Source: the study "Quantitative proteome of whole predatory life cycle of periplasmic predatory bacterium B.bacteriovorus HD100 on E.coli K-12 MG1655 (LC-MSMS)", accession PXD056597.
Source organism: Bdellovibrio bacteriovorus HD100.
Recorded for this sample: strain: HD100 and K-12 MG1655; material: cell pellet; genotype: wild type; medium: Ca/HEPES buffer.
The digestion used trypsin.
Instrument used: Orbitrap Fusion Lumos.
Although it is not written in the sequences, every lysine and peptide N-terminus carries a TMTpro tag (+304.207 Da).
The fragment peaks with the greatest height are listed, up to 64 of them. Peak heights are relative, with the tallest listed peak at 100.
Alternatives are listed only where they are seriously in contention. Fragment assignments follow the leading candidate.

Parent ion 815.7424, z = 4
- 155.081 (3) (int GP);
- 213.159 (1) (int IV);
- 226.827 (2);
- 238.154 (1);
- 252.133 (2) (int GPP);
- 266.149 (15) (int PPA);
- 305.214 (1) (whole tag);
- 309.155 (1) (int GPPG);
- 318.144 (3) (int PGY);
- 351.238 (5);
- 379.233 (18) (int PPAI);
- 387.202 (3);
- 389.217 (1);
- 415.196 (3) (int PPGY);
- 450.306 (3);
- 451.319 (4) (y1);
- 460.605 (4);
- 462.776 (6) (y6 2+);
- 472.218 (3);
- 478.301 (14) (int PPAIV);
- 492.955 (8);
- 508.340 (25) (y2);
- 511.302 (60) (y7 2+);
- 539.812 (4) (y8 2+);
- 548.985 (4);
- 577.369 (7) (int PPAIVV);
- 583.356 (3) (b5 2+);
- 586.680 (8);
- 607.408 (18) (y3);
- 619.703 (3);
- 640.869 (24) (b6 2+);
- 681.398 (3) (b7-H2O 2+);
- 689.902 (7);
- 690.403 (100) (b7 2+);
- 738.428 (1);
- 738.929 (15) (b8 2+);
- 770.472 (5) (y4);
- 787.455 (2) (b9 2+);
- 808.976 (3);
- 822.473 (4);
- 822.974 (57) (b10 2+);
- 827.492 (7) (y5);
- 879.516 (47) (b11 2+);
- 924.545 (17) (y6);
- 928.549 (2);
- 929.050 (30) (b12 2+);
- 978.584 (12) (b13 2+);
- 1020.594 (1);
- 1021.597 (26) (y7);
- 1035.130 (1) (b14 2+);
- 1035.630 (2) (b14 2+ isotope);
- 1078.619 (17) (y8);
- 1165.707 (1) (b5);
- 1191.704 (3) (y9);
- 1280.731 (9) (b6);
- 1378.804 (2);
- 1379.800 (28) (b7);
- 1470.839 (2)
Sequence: LKEADDVPPAIVVLIGPPGYVGK (99%)
Mass error: -0.3 ppm; Matched intensity: 90%; Source protein: diguanylate cyclase (Bd0742, Q6MPU8); Protein's organism: Bdellovibrio bacteriovorus; Neutral mass: 3258.940 Da; Order taken from the database: L1-D5